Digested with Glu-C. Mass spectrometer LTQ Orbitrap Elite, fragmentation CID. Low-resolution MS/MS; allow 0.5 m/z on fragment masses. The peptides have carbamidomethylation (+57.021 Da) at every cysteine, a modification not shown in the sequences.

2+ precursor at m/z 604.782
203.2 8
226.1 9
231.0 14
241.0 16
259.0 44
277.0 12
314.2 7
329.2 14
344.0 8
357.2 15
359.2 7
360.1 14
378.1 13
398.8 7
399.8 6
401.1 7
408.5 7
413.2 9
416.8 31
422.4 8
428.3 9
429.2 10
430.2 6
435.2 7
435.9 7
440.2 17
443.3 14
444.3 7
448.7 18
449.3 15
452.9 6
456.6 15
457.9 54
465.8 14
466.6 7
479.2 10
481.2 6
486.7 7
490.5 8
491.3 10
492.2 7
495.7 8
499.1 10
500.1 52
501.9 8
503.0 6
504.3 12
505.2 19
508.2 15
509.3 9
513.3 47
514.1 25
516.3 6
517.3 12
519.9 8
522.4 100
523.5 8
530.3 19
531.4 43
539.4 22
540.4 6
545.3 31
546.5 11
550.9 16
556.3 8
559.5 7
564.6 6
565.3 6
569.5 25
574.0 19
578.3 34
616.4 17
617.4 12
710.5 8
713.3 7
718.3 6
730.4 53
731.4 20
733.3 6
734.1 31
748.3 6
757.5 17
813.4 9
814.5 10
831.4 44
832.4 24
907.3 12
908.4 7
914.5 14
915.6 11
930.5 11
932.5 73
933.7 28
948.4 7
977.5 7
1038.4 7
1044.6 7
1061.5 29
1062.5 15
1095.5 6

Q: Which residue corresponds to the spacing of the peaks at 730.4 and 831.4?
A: The match is threonine (T): gap 101.0, residue mass 101.0.

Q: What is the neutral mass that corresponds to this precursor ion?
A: Using (m/z − 1.00728) × 2, the mass is 1207.549 Da.

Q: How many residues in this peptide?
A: Number of residues: 11.

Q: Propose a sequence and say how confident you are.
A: LGMSRANTTEE
Probability correct: 0.99

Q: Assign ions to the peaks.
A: 259.0 is y2-H2O, 277.0 is y2, 360.1 is y3-H2O, 378.1 is y3, 479.2 is y4, 517.3 is a5, 519.9 is y9++, 531.4 is b10++, 545.3 is b5, 616.4 is b6, 713.3 is b7-NH3, 730.4 is b7, 731.4 is b7 iso1, 813.4 is b8-H2O, 831.4 is b8, 832.4 is b8 iso1, 907.3 is y8, 908.4 is y8 iso1, 914.5 is b9-H2O, 932.5 is b9, 933.7 is b9 iso1, 1038.4 is y9, 1044.6 is b10-NH3, 1061.5 is b10, 1062.5 is b10 iso1, 1095.5 is y10

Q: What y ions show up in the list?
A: y2, y3, y4, y8, y9 and y10.

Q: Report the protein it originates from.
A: Uncharacterized protein C16H5.12c (SPBC16H5.12c, O42947), residues 474 to 484.